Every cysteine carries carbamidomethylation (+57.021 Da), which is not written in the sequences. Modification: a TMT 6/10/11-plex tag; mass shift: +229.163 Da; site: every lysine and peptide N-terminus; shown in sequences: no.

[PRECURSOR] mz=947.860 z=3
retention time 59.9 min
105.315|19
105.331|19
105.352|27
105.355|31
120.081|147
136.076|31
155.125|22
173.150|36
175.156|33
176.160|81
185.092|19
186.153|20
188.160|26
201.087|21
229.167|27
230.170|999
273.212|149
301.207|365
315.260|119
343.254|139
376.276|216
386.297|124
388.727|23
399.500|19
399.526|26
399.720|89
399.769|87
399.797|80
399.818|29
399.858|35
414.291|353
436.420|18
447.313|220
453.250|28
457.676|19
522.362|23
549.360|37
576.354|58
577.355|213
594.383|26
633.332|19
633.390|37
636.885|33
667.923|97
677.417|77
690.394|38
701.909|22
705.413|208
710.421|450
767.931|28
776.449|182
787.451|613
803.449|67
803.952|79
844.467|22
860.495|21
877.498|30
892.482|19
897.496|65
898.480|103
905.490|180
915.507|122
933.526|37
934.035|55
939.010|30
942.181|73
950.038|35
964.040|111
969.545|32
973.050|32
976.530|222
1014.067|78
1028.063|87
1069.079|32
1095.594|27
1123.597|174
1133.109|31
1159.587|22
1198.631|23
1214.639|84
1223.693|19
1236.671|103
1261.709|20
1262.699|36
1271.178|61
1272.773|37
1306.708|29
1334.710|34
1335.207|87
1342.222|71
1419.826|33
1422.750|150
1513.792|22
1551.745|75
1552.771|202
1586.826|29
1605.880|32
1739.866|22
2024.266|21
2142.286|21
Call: ALYQAEAFIADFKQPNEAK
Confidence in the match: secure, 99%
Modifications: only the fixed ones; Share of listed intensity explained: 77%; Bonds covered: 18 of 18; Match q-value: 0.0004; Source protein: Serine protease inhibitor A3L (Serpina3l, P05544); Position in protein: 155-173; Order not shown by the fragments: none
Ion assignments:
* 120.08 = Imm-F
* 136.08 = Imm-Y
* 201.09 = internal AE
* 230.17 = intact tag
* 273.21 = a1
* 301.21 = b1
* 376.28 = y1
* 386.30 = a2
* 414.29 = b2
* 447.31 = y2
* 549.36 = a3
* 576.35 = y3
* 577.36 = b3
* 633.39 = internal FKQ
* 636.89 = y7^2+
* 677.42 = a4
* 690.39 = y4
* 701.91 = y8-NH3^2+
* 705.41 = b4
* 710.42 = y8^2+
* 767.93 = y9^2+
* 776.45 = b5
* 787.45 = y5
* 803.45 = y10^2+
* 803.95 = y10^2+ 13C
* 877.50 = a6
* 897.50 = y6-H2O
* 898.48 = y6-NH3
* 905.49 = b6
* 915.51 = y6
* 933.53 = y12^2+
* 934.04 = y12^2+ 13C
* 942.18 = precursor-NH3^3+
* 964.04 = b13^2+
* 976.53 = b7
* 1028.06 = b14^2+
* 1069.08 = y15^2+
* 1095.59 = a8
* 1123.60 = b8
* 1133.11 = y16^2+
* 1214.64 = y17^2+
* 1236.67 = b9
* 1271.18 = y18^2+
* 1272.77 = y7
* 1419.83 = y8
* 1422.75 = b11
* 1552.77 = b12-NH3
* 1605.88 = y10

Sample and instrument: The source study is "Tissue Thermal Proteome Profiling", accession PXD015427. Sample source (organism): Rattus norvegicus. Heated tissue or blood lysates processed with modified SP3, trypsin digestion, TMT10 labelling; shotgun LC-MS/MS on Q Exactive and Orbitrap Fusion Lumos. The protein sample was treated with trypsin for digestion. Fragmented using HCD.